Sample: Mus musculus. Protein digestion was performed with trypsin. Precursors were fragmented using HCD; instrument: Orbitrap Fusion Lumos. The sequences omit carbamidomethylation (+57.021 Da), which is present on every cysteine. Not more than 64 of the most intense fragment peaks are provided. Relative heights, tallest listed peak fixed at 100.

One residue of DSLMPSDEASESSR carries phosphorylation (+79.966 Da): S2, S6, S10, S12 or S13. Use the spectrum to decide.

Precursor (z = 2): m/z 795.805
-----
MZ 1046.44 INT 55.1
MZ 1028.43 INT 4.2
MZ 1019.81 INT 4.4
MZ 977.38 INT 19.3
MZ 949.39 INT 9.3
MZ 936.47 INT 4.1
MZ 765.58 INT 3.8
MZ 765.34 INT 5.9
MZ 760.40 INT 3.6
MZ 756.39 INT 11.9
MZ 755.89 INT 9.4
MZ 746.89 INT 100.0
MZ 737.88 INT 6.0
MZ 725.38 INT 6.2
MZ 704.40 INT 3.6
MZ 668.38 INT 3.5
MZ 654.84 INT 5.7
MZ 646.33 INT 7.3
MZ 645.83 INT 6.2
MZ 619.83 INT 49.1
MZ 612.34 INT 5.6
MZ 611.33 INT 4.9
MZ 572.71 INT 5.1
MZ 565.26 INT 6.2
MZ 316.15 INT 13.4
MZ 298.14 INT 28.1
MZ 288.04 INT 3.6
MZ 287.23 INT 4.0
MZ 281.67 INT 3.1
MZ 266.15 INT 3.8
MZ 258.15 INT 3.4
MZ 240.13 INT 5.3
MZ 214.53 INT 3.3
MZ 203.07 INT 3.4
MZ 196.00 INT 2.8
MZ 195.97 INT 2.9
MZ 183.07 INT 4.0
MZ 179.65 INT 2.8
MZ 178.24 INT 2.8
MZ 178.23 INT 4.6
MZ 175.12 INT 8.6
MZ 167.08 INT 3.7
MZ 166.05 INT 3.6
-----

The modified residue is S6: DSLMPS(+79.97)DEASESSR. b2 at 203.07, b3 at 316.15 and y10^2 at 572.71 will fit S6 but will not fit S2. A fit to y5 at 565.26 and y7 at 765.34 is obtained with S6 and not with S10. Judged by y5 at 565.26 and y7 at 765.34, the fit is to S6 and not to S12.

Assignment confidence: 98%
Interpreted peaks:
m/z 175.12: y1
m/z 203.07: b2
m/z 298.14: b3-H2O
m/z 316.15: b3
m/z 565.26: y5
m/z 572.71: y10^2
m/z 765.34: y7
m/z 949.39: y9-H3PO4
m/z 1046.44: y10-H3PO4